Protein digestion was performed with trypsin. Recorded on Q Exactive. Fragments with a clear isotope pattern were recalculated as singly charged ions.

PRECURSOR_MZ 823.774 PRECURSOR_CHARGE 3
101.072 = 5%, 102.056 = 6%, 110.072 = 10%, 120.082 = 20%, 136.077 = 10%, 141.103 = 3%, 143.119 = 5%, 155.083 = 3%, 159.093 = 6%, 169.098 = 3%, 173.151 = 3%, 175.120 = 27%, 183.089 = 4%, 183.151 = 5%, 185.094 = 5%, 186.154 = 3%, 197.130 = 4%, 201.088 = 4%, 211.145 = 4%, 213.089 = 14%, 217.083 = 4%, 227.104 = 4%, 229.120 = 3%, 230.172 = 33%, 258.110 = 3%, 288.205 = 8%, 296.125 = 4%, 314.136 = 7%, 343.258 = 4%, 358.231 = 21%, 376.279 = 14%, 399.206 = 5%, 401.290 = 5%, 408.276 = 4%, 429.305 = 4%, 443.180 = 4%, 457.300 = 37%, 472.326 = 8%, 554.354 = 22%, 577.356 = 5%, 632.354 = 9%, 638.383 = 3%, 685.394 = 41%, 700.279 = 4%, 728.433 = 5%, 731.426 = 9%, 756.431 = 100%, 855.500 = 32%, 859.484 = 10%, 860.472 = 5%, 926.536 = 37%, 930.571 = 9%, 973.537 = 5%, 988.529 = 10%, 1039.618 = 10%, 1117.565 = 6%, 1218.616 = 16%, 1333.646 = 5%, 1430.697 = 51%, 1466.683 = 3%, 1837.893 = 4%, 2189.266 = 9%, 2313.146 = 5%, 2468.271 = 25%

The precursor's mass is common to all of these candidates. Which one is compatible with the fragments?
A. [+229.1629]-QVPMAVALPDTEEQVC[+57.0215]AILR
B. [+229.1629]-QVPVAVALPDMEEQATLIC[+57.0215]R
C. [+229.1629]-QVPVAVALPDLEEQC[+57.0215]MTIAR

Candidate A. Matched ions (b and y): 20 for A, 4 for B and 4 for C.

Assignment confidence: near certain
Identified fragments:
175.120 y1 +R
288.205 y2 +L
401.290 y3 +I
472.326 y4 +A
632.354 y5 +C[+57.0215]
731.426 y6 +V
859.484 y7 +Q
988.529 y8 +E
1117.565 y9 +E
1218.616 y10 +T
1333.646 y11 +D
1430.697 y12 +P
358.231 b1 +[+229.1629]-Q
457.300 b2 +V
554.354 b3 +P
685.394 b4 +M
756.431 b5 +A
855.500 b6 +V
926.536 b7 +A
1039.618 b8 +L
429.305 a2
728.433 a5
183.151 int LP-CO
185.094 int PD-CO
197.130 int VP
211.145 int LP
213.089 int PD
217.083 int DT
258.110 int EQ
296.125 int PDT-H2O
314.136 int PDT
399.206 int VPMA
443.180 int PDTE
700.279 int PDTEEQ
101.072 immonium Q
102.056 immonium E
230.172 intact tag